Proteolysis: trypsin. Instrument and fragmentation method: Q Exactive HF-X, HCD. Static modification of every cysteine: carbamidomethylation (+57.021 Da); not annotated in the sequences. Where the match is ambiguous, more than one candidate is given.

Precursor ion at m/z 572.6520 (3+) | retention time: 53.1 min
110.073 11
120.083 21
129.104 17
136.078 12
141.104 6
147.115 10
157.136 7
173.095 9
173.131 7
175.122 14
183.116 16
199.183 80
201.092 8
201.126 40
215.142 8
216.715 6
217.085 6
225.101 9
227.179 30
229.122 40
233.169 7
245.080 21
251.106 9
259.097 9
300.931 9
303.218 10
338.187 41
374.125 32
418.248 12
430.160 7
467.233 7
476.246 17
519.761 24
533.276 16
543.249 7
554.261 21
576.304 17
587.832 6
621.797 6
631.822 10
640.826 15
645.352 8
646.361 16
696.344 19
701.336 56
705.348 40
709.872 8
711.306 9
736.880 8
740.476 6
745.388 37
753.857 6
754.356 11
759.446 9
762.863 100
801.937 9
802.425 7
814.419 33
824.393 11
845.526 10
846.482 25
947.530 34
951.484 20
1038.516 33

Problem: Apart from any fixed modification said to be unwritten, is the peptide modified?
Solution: Yes, the following: deamidation on N5.

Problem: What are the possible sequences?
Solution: {"LLAEN[Deamidated]NLTSLIDDRK": 0.90, "LLAENN[Deamidated]LTSLIDDRK": 0.05}

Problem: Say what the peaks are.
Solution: 129.104 y1-H2O, 147.115 y1, 199.183 a2, 227.179 b2, 303.218 y2, 418.248 y3, 430.160 internal-AEN[Deamidated]N, 533.276 y4, 587.832 y10 2+, 645.352 y11 2+, 646.361 y5, 709.872 y12 2+, 736.880 y13-NH3 2+, 745.388 y13 2+, 759.446 y6, 801.937 y14 2+, 846.482 y7, 947.530 y8

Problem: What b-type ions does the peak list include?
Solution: b2.

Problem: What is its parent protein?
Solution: Proline--tRNA ligase (proS, A0A2X0R1A9, Brochothrix thermosphacta), residues 495 to 509.

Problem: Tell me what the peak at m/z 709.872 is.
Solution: m/z 709.872 is assigned as y12 2+, that is, the last 12 residues (ENNLTSLIDDRK), charge 2+.

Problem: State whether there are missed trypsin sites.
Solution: The peptide has 1, after R14.